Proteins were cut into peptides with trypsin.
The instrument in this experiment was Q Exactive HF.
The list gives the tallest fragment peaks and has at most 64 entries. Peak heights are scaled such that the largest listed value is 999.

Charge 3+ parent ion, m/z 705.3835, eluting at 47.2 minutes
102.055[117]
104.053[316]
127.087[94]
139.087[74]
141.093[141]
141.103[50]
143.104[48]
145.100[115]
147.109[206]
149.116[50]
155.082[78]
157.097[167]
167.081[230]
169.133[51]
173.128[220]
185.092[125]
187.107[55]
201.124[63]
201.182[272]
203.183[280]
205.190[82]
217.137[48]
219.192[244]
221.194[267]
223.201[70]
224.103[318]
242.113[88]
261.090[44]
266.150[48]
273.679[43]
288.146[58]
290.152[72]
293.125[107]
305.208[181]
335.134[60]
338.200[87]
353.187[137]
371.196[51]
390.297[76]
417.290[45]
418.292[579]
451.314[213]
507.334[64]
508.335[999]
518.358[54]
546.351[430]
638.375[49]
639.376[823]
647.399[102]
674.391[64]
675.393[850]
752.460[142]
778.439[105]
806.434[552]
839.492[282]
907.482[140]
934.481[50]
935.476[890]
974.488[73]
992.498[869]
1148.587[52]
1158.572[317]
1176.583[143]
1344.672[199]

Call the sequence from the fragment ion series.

The precursor appears at m/z 705.3835 with charge 3+; its neutral mass is 2113.129 Da.

y series read C-terminus first; origin at water plus a proton (19.018):
y1 451.314: +432.296 = K(+304.21)
y2 508.335: +57.021 = G
y3 639.376: +131.041 = M
y4 752.460: +113.084 = L/I
y5 839.492: +87.032 = S
From: last y ion; to: whole peptide (MH+); difference: 1274.64 = a gap (residues unknown)

The b ladder begins at 1.007 (a proton) and is read from the N-terminus:
b1 418.292: +417.285 = L/I with the terminal +304.21
b2 546.351: +128.059 = Q
b3 675.393: +129.042 = E
b4 806.434: +131.041 = M
b5 935.476: +129.042 = E
b6 992.498: +57.022 = G
b8 1176.583: +184.085 = a gap that could be P + S

From b 1176.583, y 839.492 and the neutral mass: 99.07 = V

Combined: [+304.2054]-LQEMEG[184.085]VSLMGK[+304.2054]. These steps give only the mass of each gap. Mass does not tell L from I, so L stands for either.

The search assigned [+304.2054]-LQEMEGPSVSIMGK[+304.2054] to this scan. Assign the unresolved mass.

- PS: calculated 184.085, observed 184.085
Total: 2113.137 Da calculated, 2113.129 Da from the precursor.

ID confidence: confident, 99%
Fragment assignments:
m/z 102.06: immonium E
m/z 104.05: immonium M
m/z 127.09: int. GP-CO
m/z 155.08: int. GP
m/z 157.10: int. PS-CO
m/z 167.08: int. PS-H2O
m/z 173.13: int. SI-CO
m/z 185.09: int. PS
m/z 187.11: int. SV
m/z 201.12: int. SI
m/z 224.10: int. GPS-H2O
m/z 242.11: int. GPS
m/z 261.09: int. EM
m/z 390.30: a1
m/z 418.29: b1
m/z 451.31: y1
m/z 508.34: y2
m/z 518.36: a2
m/z 546.35: b2
m/z 639.38: y3
m/z 647.40: a3
m/z 675.39: b3
m/z 752.46: y4
m/z 778.44: a4
m/z 806.43: b4
m/z 839.49: y5
m/z 907.48: a5
m/z 935.48: b5
m/z 974.49: b6-H2O
m/z 992.50: b6
m/z 1148.59: a8
m/z 1158.57: b8-H2O
m/z 1176.58: b8
m/z 1344.67: b10-H2O